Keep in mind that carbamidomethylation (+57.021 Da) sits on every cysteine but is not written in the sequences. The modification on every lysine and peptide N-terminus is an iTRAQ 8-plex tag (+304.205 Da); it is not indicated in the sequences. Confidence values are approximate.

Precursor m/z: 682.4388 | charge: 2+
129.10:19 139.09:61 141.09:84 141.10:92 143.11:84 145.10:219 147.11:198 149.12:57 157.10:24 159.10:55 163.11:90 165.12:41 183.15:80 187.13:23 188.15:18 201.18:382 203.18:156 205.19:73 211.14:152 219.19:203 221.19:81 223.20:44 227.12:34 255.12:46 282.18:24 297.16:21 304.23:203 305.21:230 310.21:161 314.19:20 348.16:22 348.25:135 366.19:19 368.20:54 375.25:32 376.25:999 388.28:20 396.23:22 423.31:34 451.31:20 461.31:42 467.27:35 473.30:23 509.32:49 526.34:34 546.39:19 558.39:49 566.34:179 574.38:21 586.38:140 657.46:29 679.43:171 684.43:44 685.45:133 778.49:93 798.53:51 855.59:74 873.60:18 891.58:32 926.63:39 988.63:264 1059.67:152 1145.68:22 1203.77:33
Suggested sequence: APLVLKD
Confidence: fairly high, 95%
Modifications: only the fixed ones; Molecular formula: C49[13C]14H110N14[15N]2O16; Calculated monoisotopic mass: 1362.8696 Da; Error: -4.8 ppm; Intensity explained: 45%; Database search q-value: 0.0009; Precursor neutral mass: 1362.863 Da; Stretches of unproven order: K6-D7
What each peak is: {"cleaved tag": 305.21, "int. PLV": 310.21, "a1": 348.25, "b1": 376.25, "b2": 473.30, "a3": 558.39, "y2": 566.34, "b3": 586.38, "a4": 657.46, "y3": 679.43, "b4": 685.45, "y4": 778.49, "b5": 798.53, "int. PLVLK": 855.59, "y5": 891.58, "y6": 988.63}

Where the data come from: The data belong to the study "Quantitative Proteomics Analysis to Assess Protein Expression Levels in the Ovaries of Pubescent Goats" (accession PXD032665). The analysed material came from Capra hircus. Recorded for this sample: strain: Anhui white goat; material: ovary; itraq mix: prepubertal and pubertal ovaries. Enzyme used for proteolysis: trypsin. What were the spectra measured on? Q Exactive HF.